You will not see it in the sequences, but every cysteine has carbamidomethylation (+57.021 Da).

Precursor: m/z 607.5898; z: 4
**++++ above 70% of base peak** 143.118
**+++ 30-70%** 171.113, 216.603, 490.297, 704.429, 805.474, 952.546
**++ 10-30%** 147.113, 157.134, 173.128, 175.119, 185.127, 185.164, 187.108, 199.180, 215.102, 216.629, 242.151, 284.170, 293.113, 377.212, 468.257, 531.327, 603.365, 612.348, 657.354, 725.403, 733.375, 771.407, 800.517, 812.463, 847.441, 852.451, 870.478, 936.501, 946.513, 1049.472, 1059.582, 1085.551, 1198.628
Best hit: GLAIQHPATQVLIGTDSITNLHK (0.90)
Mods: none | Molecular formula: C107H179N31O33 | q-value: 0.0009 | Protein match: Ubiquitin protein ligase E3 component n-recognin 4 (UBR4, A0AAA9TU63) | Location: 4793-4815 | Organism: Bos taurus | Neutral mass: 2426.330 Da
Fragment assignments: y_1 (147.113) | y_2 (284.170) | y_5 (612.348) | y_7 (812.463) | y_10 (1085.551) | y_11 (1198.628) | b_2 (171.113) | b_3 (242.151) | b_8-NH3 (771.407) | a_2 (143.118)

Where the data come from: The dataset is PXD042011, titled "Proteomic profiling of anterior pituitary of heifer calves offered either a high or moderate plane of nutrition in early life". The analysed material came from Bos taurus. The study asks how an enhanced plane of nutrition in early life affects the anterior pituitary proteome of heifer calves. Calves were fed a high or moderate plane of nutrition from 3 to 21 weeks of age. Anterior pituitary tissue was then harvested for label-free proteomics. The sample: material: anterior pituitary; time: 21 weeks of age. Digestion was done with trypsin. Precursors were fragmented using HCD; instrument: Q Exactive HF.